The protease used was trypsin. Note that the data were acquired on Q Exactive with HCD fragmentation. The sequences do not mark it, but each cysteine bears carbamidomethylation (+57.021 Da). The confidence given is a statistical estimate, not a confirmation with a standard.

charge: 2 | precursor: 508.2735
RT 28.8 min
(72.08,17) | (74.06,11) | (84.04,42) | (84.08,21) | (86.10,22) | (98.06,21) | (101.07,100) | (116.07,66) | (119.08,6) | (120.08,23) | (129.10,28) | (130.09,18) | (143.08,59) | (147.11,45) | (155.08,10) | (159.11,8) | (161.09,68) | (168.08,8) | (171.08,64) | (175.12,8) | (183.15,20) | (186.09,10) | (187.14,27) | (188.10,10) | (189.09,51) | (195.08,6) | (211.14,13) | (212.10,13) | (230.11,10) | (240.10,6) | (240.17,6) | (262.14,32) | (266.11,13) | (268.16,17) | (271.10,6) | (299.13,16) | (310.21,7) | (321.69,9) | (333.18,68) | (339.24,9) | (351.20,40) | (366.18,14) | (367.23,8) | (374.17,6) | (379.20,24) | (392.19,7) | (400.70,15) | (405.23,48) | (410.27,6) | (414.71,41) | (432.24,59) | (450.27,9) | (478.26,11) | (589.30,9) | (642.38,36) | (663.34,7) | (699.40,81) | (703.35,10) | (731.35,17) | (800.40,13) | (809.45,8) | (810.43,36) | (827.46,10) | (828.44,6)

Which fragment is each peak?
147.11 is y1; 262.14 is y2; 333.18 is y3; 432.24 is y4; 642.38 is y6; 321.69 is y6++; 699.40 is y7; 827.46 is y8; 189.09 is b2; 374.17 is b4; 129.10 is y1-H2O; 130.09 is y1-NH3; 809.45 is y8-H2O; 810.43 is y8-NH3; 405.23 is y8-H2O++; 171.08 is b2-H2O; 299.13 is b3-H2O; 161.09 is a2; 155.08 is int. GP; 183.15 is int. PI-CO; 186.09 is int. QG; 211.14 is int. PI; 212.10 is int. TQ-H2O; 230.11 is int. TQ; 268.16 is int. GPI; 310.21 is int. PIV; 367.23 is int. GPIV; 72.08 is Imm-V; 74.06 is Imm-T; 84.04 is Imm-Q-NH3; 84.08 is Imm-K-NH3; 86.10 is Imm-L/I; 101.07 is Imm-Q

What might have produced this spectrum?
1. STQGPIVADK 0.99